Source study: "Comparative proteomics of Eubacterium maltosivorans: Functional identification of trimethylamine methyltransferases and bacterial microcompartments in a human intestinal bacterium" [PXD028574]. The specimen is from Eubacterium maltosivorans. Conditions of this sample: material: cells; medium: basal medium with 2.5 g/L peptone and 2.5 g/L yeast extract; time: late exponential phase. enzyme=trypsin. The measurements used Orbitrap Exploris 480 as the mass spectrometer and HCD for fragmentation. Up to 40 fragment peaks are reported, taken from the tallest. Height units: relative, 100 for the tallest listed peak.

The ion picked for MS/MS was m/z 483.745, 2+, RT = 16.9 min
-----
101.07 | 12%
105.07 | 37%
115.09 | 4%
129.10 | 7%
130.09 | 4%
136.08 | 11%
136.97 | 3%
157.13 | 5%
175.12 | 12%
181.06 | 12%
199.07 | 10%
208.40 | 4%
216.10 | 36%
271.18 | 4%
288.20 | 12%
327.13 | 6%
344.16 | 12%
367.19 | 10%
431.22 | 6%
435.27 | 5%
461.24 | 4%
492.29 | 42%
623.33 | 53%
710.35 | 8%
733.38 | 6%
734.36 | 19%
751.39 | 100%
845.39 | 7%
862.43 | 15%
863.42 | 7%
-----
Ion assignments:
175.12  y1
288.20  y2
435.27  y3
492.29  y4
623.33  y5
751.39  y6
216.10  b2
344.16  b3
271.18  y2-17
734.36  y6-17
862.43  y7-17
199.07  b2-17
327.13  b3-17
101.07  Q immonium
Proposed peptide: SQQMGFIR 99%
Modified residues: none
Theoretical neutral mass: 965.4753 Da
Cleavages seen: 6 of 7
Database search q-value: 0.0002
From protein: tRNA-specific adenosine deaminase (tadA, A0A4P9C608)
Neutral mass: 965.475 Da